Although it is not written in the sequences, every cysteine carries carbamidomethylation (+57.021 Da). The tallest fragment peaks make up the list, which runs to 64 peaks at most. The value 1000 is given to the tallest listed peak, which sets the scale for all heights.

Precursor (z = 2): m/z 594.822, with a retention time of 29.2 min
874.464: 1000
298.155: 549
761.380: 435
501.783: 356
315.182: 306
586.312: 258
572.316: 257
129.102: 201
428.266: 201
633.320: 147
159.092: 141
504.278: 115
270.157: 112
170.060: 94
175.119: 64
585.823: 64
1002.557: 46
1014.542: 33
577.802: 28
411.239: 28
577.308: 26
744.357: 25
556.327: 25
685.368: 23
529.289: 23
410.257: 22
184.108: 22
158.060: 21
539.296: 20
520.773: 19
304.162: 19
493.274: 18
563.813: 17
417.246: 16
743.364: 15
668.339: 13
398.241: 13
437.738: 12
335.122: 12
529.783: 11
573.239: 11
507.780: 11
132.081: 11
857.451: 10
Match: WKIQESIER, probability 0.99
Chemical formula: C53H85N15O16
Intensity explained: 81%
Neutral mass: 1187.629 Da
Peak annotations: imm. W (159.092), y1 (175.119), b2-NH3 (298.155), y2 (304.162), b2 (315.182), b3-H2O (410.257), b3-NH3 (411.239), y3 (417.246), b3 (428.266), y7 2+ (437.738), y8-NH3 2+ (493.274), y8 2+ (501.783), y4 (504.278), b4-NH3 (539.296), b4 (556.327), precursor-H2O 2+ (585.823), precursor-NH3 2+ (586.312), y5 (633.320), b5-NH3 (668.339), b5 (685.368), y6-H2O (743.364), y6-NH3 (744.357), y6 (761.380), y7 (874.464), y8 (1002.557)

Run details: The sample: run type: standard. MS/MS fragmentation: HCD. The peptides are synthetic standards.